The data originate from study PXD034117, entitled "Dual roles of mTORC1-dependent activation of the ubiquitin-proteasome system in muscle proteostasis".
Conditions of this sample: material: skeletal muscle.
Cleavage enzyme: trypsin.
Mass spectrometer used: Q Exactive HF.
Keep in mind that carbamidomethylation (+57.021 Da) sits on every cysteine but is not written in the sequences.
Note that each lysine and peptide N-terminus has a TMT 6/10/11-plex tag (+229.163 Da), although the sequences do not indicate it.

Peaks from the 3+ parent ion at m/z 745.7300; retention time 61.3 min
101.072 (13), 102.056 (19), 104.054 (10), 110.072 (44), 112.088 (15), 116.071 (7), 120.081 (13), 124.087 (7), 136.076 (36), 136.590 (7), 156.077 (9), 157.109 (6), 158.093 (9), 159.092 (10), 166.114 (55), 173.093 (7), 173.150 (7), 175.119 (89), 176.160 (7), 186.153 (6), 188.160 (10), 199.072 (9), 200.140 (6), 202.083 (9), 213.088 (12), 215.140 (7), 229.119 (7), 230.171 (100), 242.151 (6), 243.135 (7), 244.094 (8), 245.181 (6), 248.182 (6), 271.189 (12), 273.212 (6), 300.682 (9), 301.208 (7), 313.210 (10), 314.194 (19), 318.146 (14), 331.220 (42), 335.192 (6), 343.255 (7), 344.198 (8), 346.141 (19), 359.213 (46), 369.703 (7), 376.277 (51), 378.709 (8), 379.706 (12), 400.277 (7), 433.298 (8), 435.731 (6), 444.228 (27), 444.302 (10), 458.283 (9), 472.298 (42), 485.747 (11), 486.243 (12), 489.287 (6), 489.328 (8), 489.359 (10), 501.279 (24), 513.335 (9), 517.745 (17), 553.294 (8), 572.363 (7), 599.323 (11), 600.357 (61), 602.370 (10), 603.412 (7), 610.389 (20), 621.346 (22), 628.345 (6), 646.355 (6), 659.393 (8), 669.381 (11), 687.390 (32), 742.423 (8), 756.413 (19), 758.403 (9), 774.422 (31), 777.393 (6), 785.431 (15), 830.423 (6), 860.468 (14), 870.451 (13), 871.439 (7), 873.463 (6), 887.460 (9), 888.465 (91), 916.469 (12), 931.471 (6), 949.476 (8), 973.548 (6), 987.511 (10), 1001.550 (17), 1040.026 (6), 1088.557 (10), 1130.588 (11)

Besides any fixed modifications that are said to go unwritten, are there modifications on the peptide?
The answer is no.

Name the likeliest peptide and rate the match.
EIQSSNLETAMSVIGDRR
Reliability: 99%

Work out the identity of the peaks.
| m/z | ion |
|---|---|
| 230.171 | whole tag |
| 888.465 | b6 |
| 175.119 | y1 |
| 600.357 | b3 |
| 166.114 | y2^2+ |
| 359.213 | b1 |
| 472.298 | b2 |
| 331.220 | y2 |
| 687.390 | b4 |
| 774.422 | b5 |
| 102.056 | imm(E) |
| 756.413 | b5-H2O |
| 314.194 | y2-NH3 |
| 1001.550 | b7 |
| 112.088 | imm(R-NH3) |
| 785.431 | y7-NH3 |
| 860.468 | a6 |
| 101.072 | imm(Q) |
| 870.451 | b6-H2O |
| 486.243 | y4-NH3 |
| 916.469 | y8-NH3 |
| 669.381 | b4-H2O |
| 1130.588 | b8 |
| 599.323 | y5-NH3 |
| 313.210 | y2-H2O |
| 444.302 | a2 |
| 104.054 | imm(M) |
| 1088.557 | y10-NH3 |
| 987.511 | y9-NH3 |
| 202.083 | internal-SN |
| 158.093 | y1-NH3 |
| 553.294 | y10^2+ |
| 659.393 | a4 |
| 572.363 | a3 |
| 243.135 | y4-H2O^2+ |
| 173.093 | internal-TA |
| 871.439 | b6-NH3 |
| 242.151 | internal-IQ |
| 973.548 | a7 |
| 157.109 | y1-H2O |

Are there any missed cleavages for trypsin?
1 skipped, after R17.

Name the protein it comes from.
Huntingtin-interacting protein K (Hypk, Q9CR41), residues 46 to 63.